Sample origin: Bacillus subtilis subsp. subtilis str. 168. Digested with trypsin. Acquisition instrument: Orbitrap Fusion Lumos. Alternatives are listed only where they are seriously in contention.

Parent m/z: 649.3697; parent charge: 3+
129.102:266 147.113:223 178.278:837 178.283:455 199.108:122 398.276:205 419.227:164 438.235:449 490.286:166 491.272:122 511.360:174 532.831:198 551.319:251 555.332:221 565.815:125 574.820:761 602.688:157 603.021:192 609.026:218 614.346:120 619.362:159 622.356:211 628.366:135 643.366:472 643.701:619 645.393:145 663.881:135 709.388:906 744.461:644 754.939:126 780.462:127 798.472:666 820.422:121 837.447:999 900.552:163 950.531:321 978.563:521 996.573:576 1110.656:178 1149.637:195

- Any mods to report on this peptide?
  No, there is none to report.

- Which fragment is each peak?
  y1 = 147.113, y3 = 438.235, y4 = 551.319, y5 = 622.356, y6 = 709.388, y7 = 837.447, y7^2+ = 419.227, y8 = 950.531, y10^2+ = 574.820, b4 = 398.276, b5 = 511.360, b8 = 798.472, b10 = 996.573, b11^2+ = 555.332, b12^2+ = 619.362, b15^2+ = 754.939, y1-H2O = 129.102, y7-NH3 = 820.422, y10-H2O^2+ = 565.815, b8-H2O = 780.462, b10-H2O = 978.563, parent-H2O^3+ = 643.366, parent-NH3^3+ = 643.701, internal PT = 199.108

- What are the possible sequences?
  KAVVLGTEPTIQSAIYQK (confident, 99%)

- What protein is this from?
  Broad specificity amino-acid racemase RacX (racX, P32960), residues 117 to 134.

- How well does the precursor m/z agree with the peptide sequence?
  Referenced to the computed m/z of 649.3701, the error is -0.6 ppm.

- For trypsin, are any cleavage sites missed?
  It contains 1, located after K1.